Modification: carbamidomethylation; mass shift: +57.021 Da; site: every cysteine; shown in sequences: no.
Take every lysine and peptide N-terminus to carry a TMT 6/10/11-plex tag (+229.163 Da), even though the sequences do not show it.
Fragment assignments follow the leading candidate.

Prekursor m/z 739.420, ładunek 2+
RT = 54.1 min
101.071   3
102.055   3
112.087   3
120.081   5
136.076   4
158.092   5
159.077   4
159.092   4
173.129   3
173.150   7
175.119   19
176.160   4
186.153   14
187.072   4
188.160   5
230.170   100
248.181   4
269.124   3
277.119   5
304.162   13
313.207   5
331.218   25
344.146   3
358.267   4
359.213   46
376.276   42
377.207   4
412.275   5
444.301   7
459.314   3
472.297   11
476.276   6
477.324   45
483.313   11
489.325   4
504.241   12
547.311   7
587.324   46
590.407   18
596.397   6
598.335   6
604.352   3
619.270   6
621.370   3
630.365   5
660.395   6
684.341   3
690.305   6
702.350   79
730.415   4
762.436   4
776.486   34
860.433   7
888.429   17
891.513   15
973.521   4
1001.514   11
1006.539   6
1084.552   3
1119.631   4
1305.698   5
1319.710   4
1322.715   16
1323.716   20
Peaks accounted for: 376.276 [y1], 477.324 [y2], 590.407 [y3], 776.486 [y4], 891.513 [y5], 1006.539 [y6], 1119.631 [y7], 359.213 [b1], 472.297 [b2], 587.324 [b3], 702.350 [b4], 888.429 [b5], 1001.514 [b6], 358.267 [y1-H2O], 459.314 [y2-H2O], 684.341 [b4-H2O], 1084.552 [b7-H2O], 331.218 [a1], 444.301 [a2], 860.433 [a5], 973.521 [a6], 730.415 [precursor-H2O++], 344.146 [int(LDD)], 102.055 [imm E], 159.092 [imm W], 230.170 [whole tag]
ID: ELDDWLTK
Estimated confidence: high
Chemical formula: C62[13C]8H110N12[15N]2O20
Backbone bonds with an ion: 7 of 7
From protein: Dystrophin (Dmd, P11531)
Protein positions: 461-468
Taxon: Mus musculus

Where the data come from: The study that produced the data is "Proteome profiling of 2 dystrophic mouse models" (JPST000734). Biological source: Mus musculus. Recorded for this sample: strain: C57BL/6 background; material: tibialis anterior muscle; health: mixed: healthy and Duchenne muscular dystrophy models; time: 16 weeks of age; multiplexed genotypes: wild type, mdx, mdx52 (3 mice each); fraction: IEF fraction 17. Peptides were generated by digestion with trypsin. Which instrument and fragmentation? Q Exactive and HCD.